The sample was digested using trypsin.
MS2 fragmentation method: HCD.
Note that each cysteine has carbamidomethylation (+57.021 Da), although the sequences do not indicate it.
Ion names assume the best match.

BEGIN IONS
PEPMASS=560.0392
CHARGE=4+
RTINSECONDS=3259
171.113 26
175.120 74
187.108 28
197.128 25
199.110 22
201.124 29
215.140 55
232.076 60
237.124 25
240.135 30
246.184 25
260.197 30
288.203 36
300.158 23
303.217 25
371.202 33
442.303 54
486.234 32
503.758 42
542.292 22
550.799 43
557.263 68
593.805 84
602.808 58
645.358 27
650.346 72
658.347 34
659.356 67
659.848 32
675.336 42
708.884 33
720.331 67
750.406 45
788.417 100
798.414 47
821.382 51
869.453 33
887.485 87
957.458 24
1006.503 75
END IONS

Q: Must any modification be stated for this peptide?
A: None to report.

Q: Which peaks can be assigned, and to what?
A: 171.113 GL internal, 197.128 TL-H2O internal, 199.110 PT internal, 201.124 VT internal, 215.140 TL internal, 371.202 y_3, 486.234 y_4, 503.758 b_9²⁺, 557.263 y_5, 593.805 b_11-H2O²⁺, 602.808 b_11²⁺, 650.346 b_12-H2O²⁺, 659.356 b_12²⁺, 675.336 y_18³⁺, 708.884 b_13²⁺, 720.331 y_6, 750.406 b_14-H2O²⁺, 798.414 b_7, 821.382 y_7, 869.453 b_8, 1006.503 b_9

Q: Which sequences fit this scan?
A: RGLLQDDAHPTLVTYADHSK
Confidence: very strong

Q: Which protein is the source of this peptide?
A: N(6)-adenosine-methyltransferase catalytic subunit METTL3 (METTL3, Q86U44), residues 133 to 152.

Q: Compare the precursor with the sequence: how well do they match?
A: Error in ppm: +1.8 (calculated m/z 560.0382).

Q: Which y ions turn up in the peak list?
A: y3, y4, y5, y6, y7 and y18.

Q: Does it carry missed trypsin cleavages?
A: 1 (after R1).